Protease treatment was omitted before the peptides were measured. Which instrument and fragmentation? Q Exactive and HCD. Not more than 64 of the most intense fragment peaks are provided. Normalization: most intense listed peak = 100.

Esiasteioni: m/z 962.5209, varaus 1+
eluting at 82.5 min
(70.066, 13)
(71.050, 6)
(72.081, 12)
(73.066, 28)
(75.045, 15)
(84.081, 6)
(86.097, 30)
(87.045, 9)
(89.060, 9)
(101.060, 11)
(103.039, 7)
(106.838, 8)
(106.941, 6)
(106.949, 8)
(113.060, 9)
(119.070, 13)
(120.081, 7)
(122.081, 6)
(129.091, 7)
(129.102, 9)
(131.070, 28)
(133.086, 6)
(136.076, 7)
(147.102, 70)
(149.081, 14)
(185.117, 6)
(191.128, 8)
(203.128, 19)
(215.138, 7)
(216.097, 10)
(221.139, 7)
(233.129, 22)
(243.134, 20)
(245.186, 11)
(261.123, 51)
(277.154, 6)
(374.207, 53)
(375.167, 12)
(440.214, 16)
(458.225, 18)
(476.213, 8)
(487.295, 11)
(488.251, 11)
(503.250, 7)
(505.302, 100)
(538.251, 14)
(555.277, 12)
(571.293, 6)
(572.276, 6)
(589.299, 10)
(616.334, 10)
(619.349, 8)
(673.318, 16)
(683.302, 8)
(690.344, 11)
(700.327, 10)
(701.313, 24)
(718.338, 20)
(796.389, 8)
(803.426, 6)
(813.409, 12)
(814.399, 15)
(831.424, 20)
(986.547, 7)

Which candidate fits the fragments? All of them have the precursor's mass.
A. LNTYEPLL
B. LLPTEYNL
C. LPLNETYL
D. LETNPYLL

Choice D, LETNPYLL. b and y ions matched to peaks: 3 for A, 2 for B, 1 for C and 8 for D.

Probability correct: 0.95
Assigned peaks:
505.302: y4+
374.207: PYL internal
86.097: Imm-L/I
701.313: b6-NH3+
243.134: b2+
718.338: b6+
831.424: b7+
458.225: b4+
440.214: b4-H2O+
814.399: b7-NH3+
538.251: b5-NH3+
70.066: Imm-P
813.409: b7-H2O+
375.167: NPY internal
555.277: b5+
488.251: NPYL internal
487.295: y4-H2O+
690.344: a6+
245.186: y2+
700.327: b6-H2O+
619.349: y5+
476.213: TNPY internal
215.138: a2+
136.076: Imm-Y
803.426: a7+